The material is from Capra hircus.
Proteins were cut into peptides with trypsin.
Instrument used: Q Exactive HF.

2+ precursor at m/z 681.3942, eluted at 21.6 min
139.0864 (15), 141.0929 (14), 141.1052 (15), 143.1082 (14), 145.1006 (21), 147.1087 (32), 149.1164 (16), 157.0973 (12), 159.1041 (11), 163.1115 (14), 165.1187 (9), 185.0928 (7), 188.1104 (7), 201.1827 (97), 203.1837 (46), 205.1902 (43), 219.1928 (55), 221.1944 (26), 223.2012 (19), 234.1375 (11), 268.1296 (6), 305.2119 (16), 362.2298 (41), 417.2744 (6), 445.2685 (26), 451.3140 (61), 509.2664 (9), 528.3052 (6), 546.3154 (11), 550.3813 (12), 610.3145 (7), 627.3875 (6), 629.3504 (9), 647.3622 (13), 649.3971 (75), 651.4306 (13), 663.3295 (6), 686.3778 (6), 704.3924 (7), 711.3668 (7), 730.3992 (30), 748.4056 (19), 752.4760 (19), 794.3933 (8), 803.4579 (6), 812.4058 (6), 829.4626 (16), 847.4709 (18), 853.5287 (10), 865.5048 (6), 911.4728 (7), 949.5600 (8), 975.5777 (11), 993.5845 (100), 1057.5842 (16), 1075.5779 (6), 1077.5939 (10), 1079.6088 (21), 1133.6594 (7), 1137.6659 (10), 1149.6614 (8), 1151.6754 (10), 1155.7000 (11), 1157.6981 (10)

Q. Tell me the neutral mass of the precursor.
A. The calculation (m/z − 1.00728) × 2 returns 1360.774 Da.

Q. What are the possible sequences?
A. (itraq8)-GM(ox)TTTVK(itraq8)
Assignment confidence: 99%

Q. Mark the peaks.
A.
305.2119 → tag ion
362.2298 → b1
445.2685 → b2-CH4SO
451.3140 → y1
509.2664 → b2
546.3154 → b3-CH4SO
550.3813 → y2
610.3145 → b3
647.3622 → b4-CH4SO
649.3971 → precursor-CH4SO^2
651.4306 → y3
711.3668 → b4
748.4056 → b5-CH4SO
752.4760 → y4
794.3933 → b5-H2O
812.4058 → b5
847.4709 → b6-CH4SO
853.5287 → y5
911.4728 → b6

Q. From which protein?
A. Complement factor H (CFH, A0A452FF76), residues 822 to 828.